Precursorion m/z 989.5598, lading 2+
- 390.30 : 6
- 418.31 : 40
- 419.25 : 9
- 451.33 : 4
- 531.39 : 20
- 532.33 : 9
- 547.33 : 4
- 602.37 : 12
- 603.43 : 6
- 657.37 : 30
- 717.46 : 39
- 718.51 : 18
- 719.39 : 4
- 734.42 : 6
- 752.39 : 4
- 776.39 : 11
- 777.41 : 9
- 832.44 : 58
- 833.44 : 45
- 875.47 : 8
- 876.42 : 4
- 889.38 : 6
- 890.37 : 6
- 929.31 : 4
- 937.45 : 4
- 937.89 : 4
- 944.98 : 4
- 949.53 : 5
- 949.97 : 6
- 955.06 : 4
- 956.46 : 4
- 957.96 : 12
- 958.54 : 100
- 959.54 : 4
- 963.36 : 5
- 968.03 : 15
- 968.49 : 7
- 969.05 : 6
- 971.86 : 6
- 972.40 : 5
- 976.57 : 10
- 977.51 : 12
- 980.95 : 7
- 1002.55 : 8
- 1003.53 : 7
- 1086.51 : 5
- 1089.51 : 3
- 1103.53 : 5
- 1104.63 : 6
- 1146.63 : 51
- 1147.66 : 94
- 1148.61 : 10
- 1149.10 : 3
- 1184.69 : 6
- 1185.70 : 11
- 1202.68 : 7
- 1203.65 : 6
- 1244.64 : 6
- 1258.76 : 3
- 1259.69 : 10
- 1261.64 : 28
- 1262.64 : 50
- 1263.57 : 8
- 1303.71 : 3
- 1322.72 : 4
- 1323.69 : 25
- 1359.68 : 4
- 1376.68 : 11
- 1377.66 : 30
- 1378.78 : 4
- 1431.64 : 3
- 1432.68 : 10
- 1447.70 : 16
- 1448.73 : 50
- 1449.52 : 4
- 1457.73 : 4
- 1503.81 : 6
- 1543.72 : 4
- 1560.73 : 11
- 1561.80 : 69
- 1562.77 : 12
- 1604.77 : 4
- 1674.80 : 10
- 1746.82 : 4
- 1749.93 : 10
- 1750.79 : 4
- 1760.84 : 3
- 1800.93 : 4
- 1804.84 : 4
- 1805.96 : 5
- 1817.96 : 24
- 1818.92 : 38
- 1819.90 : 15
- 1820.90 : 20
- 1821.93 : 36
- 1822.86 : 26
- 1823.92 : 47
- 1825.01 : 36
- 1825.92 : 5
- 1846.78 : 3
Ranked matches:
1) (tmtpro)-LLADDGLTVTQATLSR - 0.99
PTMs: a TMTpro tag on the N-terminus; Chemical formula: C79[13C]7H149N21[15N]2O29; Bonds covered: 11 of 15; Protein: Arginine repressor (argR, A0A291Q3P0); Taxon: Streptomyces formicae; Neutral mass: 1977.105 Da; Order not shown by the fragments: A12-R16
Marked peaks: 390.30 = a1, 418.31 = b1, 419.25 = b1 13C, 531.39 = b2, 532.33 = b2 13C, 547.33 = y5, 602.37 = b3, 603.43 = b3 13C, 657.37 = y6-H2O, 717.46 = b4, 718.51 = b4 13C, 776.39 = y7, 832.44 = b5, 875.47 = y8, 876.42 = y8 13C, 889.38 = b6, 976.57 = y9, 1002.55 = b7, 1103.53 = b8, 1146.63 = y11, 1184.69 = b9-H2O, 1202.68 = b9, 1203.65 = b9 13C, 1244.64 = y12-NH3, 1261.64 = y12, 1303.71 = b10, 1359.68 = y13-NH3, 1376.68 = y13, 1431.64 = b11, 1447.70 = y14, 1543.72 = y15-NH3, 1560.73 = y15

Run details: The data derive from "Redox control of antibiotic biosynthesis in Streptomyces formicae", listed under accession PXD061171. Species of origin: Streptomyces formicae. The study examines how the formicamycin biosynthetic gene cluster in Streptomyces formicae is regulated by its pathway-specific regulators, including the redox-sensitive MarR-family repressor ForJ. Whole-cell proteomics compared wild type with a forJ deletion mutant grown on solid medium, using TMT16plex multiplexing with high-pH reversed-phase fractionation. Sample conditions: material: whole-cell biomass; medium: SFM agar; time: 5 days growth. Digest: trypsin. Precursors were fragmented using CID; instrument: Orbitrap Eclipse. Low-resolution MS/MS; allow 0.5 m/z on fragment masses.